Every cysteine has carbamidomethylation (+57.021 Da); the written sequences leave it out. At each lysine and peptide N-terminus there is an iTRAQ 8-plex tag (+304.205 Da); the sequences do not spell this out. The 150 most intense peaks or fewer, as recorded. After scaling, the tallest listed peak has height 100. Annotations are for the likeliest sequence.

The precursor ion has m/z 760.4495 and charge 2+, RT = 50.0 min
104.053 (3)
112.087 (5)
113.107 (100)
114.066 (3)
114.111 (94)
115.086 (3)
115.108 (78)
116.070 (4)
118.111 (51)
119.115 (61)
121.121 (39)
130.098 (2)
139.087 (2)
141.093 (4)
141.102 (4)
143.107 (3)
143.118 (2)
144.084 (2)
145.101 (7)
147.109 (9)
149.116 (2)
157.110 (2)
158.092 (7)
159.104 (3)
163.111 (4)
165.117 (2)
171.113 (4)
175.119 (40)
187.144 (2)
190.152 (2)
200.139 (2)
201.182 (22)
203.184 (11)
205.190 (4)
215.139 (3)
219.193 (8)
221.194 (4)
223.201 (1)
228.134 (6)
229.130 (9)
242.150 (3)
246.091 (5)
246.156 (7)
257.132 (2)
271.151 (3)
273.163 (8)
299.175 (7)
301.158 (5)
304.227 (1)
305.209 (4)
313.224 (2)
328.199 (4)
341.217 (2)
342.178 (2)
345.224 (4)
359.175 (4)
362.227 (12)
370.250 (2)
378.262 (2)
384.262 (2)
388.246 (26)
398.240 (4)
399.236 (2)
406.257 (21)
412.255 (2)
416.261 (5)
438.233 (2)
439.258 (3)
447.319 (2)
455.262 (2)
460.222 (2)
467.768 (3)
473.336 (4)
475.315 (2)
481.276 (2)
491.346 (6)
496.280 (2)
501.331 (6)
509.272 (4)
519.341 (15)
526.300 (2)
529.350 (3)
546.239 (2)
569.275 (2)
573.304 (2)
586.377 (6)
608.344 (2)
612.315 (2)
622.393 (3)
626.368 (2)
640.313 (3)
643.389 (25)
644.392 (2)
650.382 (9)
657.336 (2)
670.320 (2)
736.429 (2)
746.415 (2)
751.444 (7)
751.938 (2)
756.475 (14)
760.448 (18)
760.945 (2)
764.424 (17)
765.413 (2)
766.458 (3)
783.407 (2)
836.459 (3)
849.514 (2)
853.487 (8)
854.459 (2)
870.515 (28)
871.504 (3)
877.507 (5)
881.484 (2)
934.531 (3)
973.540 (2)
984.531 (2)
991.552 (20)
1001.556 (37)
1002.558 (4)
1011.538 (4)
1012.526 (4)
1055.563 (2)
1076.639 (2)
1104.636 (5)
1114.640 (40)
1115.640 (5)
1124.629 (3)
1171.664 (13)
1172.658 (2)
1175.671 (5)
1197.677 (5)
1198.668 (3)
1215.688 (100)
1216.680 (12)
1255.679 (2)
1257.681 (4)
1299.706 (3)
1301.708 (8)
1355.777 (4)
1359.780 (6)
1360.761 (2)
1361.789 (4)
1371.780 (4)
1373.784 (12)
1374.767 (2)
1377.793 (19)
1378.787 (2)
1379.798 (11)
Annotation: 175.12 -> y1 +R | 246.16 -> y2 +A | 345.22 -> y3 +V | 416.26 -> y4 +A | 529.35 -> y5 +L | 643.39 -> y7 +GG | 756.48 -> y8 +L | 870.52 -> y9 +N | 1001.56 -> y10 +M | 1114.64 -> y11 +L | 406.26 -> b1 +T | 519.34 -> b2 +L | 650.38 -> b3 +M | 764.42 -> b4 +N | 877.51 -> b5 +L | 934.53 -> b6 +G | 991.55 -> b7 +G | 1104.64 -> b8 +L | 1175.67 -> b9 +A | 158.09 -> y1-NH3 | 229.13 -> y2-NH3 | 328.20 -> y3-NH3 | 399.24 -> y4-NH3 | 626.37 -> y7-NH3 | 853.49 -> y9-NH3 | 984.53 -> y10-NH3 | 501.33 -> b2-H2O | 746.42 -> b4-H2O | 973.54 -> b7-H2O | 378.26 -> a1 | 491.35 -> a2 | 622.39 -> a3 | 736.43 -> a4 | 849.51 -> a5 | 1076.64 -> a8 | 751.44 -> parent-H2O²⁺ | 760.45 -> parent²⁺ | 143.12 -> LG-CO internal | 171.11 -> LG internal | 200.14 -> NL-CO internal | 228.13 -> NL internal | 242.15 -> GLA internal | 246.09 -> MN internal | 341.22 -> LGGL internal | 342.18 -> NLGG internal | 359.18 -> LMN internal | 104.05 -> imm(M) | 112.09 -> imm(R-NH3) | 113.11 -> reporter ion | 114.11 -> reporter ion | 115.11 -> reporter ion | 118.11 -> reporter ion | 119.12 -> reporter ion | 121.12 -> reporter ion | 644.39 -> y7+i | 760.95 -> parent²⁺+i | 1002.56 -> y10+i | 1115.64 -> y11+i
Best candidate: TLMNLGGLAVAR
Confidence: confident
Other contenders: none
Monoisotopic mass: 1518.8859 Da
Share of listed intensity explained: 64%
Bond coverage: 11 of 11
Precursor neutral mass: 1518.884 Da
Order taken from the database: none

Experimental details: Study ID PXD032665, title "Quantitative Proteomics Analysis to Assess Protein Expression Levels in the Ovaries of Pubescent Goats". Origin (species): Capra hircus. Recorded for this sample: strain: Anhui white goat; material: ovary; itraq mix: prepubertal and pubertal ovaries. The protease here was trypsin. Which instrument? Q Exactive HF.